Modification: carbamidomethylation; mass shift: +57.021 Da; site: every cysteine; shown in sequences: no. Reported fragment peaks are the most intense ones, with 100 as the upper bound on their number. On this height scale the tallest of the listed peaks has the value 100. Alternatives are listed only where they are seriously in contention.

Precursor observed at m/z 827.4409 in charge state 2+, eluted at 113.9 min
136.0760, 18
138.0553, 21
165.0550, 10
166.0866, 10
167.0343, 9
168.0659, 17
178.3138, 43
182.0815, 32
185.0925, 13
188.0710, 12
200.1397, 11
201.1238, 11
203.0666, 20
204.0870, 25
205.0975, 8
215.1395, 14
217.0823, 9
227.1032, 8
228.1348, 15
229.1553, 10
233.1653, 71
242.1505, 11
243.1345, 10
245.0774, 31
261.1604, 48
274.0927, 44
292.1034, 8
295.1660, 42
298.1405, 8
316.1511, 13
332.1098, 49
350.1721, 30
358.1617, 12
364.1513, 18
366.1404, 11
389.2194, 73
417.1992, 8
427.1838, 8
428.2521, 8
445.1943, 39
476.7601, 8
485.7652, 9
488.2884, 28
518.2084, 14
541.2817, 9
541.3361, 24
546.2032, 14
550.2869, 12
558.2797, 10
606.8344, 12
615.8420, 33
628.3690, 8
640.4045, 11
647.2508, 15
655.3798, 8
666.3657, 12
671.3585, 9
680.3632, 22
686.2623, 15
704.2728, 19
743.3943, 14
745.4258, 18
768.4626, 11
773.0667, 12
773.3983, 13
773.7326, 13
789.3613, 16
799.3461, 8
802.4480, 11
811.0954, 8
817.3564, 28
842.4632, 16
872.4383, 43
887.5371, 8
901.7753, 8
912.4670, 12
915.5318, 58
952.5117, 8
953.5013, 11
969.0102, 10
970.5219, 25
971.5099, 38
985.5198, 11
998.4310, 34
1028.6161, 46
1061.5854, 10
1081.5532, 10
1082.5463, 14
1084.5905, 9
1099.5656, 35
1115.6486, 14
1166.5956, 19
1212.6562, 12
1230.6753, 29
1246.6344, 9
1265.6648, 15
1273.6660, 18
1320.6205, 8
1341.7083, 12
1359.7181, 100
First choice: FLQVKEGILSDEIY
Reliability: 99%
Mods: none; Calculated mass: 1652.8661 Da; Error: +0.7 ppm; Explained intensity: 44%; Protein: Ezrin (EZR, P15311); Residues: 103-116; Species: Homo sapiens; Observed mass: 1652.867 Da
Interpreted peaks:
* 136.0760 = imm(Y)
* 182.0815 = y1
* 233.1653 = a2
* 261.1604 = b2
* 295.1660 = y2
* 298.1405 = int. LSD-H2O
* 316.1511 = int. LSD
* 332.1098 = int. SDE
* 358.1617 = int. DEI
* 389.2194 = b3
* 428.2521 = int. KEGI
* 445.1943 = int. LSDE
* 488.2884 = b4
* 606.8344 = b11-H2O 2+
* 615.8420 = b11 2+
* 671.3585 = b12-H2O 2+
* 680.3632 = b12 2+
* 745.4258 = b6
* 802.4480 = b7
* 887.5371 = a8
* 915.5318 = b8
* 1028.6161 = b9
* 1115.6486 = b10
* 1166.5956 = y10
* 1212.6562 = b11-H2O
* 1230.6753 = b11
* 1265.6648 = y11
* 1341.7083 = b12-H2O
* 1359.7181 = b12

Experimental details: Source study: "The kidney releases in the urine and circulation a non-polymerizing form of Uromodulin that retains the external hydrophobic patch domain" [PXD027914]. Organism(s): Homo sapiens. Recorded for this sample: method: Orbitrap Fusion Lumos, chymotrypsin digest, EThcD. The peptides result from digestion with chymotrypsin. Method used for fragmentation: HCD.